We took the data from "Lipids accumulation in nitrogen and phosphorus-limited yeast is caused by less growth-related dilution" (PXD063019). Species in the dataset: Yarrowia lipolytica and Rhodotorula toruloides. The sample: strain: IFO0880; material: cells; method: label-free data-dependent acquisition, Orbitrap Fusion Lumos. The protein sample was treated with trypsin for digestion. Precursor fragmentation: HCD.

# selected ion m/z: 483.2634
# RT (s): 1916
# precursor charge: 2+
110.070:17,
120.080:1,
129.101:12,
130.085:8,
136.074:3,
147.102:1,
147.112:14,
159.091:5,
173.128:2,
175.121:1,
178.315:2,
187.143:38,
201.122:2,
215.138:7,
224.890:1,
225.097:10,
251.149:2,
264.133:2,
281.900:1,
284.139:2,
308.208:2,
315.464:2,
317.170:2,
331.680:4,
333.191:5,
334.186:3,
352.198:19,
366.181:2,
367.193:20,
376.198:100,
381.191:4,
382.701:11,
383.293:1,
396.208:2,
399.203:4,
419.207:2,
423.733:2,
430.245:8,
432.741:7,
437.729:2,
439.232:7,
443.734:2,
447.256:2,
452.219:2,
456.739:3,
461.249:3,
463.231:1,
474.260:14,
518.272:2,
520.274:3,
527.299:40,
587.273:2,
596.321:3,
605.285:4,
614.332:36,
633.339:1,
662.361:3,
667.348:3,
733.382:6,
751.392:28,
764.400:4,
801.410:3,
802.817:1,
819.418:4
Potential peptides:
#1 TLHSPPWK [very high, 99%]
Mods: none | Elemental formula: C46H68N12O11 | Calculated monoisotopic mass: 964.5131 Da | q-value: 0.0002 | Order not fixed by the main ion series: none
Explained peaks:
y1 147.112
y2 333.191
y3 430.245
y4 527.299
y5 614.332
y6 751.392
y6²⁺ 376.198
y7²⁺ 432.741
b2 215.138
b3 352.198
b4 439.232
b6 633.339
b6²⁺ 317.170
b7 819.418
y1-H2O 129.101
y1-NH3 130.085
y5-H2O 596.321
y6-H2O 733.382
y6-H2O²⁺ 367.193
y7-H2O²⁺ 423.733
b3-H2O 334.186
b5-H2O 518.272
b7-H2O 801.410
a2 187.143
parent-H2O²⁺ 474.260
int HS 225.097
int LH 251.149
int PW 284.139
int PPW 381.191
int HSPP 419.207
immonium H 110.070
immonium W 159.091